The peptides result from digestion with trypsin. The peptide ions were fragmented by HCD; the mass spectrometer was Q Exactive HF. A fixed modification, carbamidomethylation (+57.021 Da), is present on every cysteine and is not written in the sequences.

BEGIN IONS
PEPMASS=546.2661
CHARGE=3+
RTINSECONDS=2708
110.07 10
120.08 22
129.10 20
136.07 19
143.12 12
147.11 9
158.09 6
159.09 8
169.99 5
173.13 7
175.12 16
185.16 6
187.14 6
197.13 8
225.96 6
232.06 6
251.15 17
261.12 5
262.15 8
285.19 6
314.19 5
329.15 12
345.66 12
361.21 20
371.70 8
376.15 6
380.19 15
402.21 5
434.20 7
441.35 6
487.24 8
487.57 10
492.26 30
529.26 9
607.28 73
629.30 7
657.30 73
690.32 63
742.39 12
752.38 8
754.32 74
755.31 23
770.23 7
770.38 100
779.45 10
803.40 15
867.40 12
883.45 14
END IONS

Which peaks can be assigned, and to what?
* 175.12 = y1
* 262.15 = y2
* 361.21 = y3
* 492.26 = y4
* 607.28 = y5
* 754.32 = y6
* 867.40 = y7
* 434.20 = y7 2+
* 629.30 = y10 2+
* 251.15 = b2
* 380.19 = b3
* 657.30 = b5
* 329.15 = b5 2+
* 770.38 = b6
* 158.09 = y1-NH3
* 690.32 = y6-CH4SO
* 803.40 = y7-CH4SO
* 402.21 = y7-CH4SO 2+
* 742.39 = a6
* 261.12 = LM[Oxidation] internal
* 376.15 = LM[Oxidation]D internal
* 110.07 = H immonium
* 136.07 = Y immonium

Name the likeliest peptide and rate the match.
1. IHEYNILM[Oxidation]DMVSR, 99%

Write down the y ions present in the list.
y1, y2, y3, y4, y5, y6, y7 and y10.

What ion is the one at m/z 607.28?
Peak m/z 607.28 -> y5: the last 5 residues (DMVSR), charge 1+.